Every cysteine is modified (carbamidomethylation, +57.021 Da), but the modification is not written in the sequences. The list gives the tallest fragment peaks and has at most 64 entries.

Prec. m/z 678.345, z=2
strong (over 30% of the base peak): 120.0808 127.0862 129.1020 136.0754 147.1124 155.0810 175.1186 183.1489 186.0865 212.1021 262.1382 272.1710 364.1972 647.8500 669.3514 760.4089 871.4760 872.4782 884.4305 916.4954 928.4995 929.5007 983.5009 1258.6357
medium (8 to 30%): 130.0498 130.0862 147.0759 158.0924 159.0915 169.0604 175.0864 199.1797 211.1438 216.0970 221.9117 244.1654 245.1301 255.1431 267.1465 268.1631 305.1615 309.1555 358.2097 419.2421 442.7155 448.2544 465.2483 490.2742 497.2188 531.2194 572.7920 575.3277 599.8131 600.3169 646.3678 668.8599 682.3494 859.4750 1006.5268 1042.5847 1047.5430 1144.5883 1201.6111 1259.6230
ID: PGGPMGVNAGVFPR 99%
Modified residues: none | Chemical formula: C60H94N18O16S | Share of listed intensity explained: 46% | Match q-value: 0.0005 | Protein: Decreased expression in renal and prostate cancer protein (Derpc, P0CG14) | Residues: 355-368 | Taxon: Mus musculus | Measured neutral mass: 1354.675 Da
Peaks accounted for: 916.4954 -> y9, 120.0808 -> immonium F, 175.1186 -> y1, 155.0810 -> b2, 760.4089 -> y7, 212.1021 -> b3, 272.1710 -> y2, 1258.6357 -> y13, 127.0862 -> a2, 186.0865 -> internal NA, 859.4750 -> y8, 419.2421 -> y3, 255.1431 -> y2-NH3, 1047.5430 -> y10, 575.3277 -> y5, 646.3678 -> y6, 497.2188 -> b6, 1201.6111 -> y12, 1144.5883 -> y11, 245.1301 -> internal FP, 309.1555 -> b4, 158.0924 -> y1-NH3, 572.7920 -> y11++

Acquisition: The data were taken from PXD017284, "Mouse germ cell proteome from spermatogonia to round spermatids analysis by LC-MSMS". This one is from Mus musculus. Recorded for this sample: material: male germ cells; fraction: fraction 5. Digestion protease: trypsin. Instrument and fragmentation method: Q Exactive HF, HCD.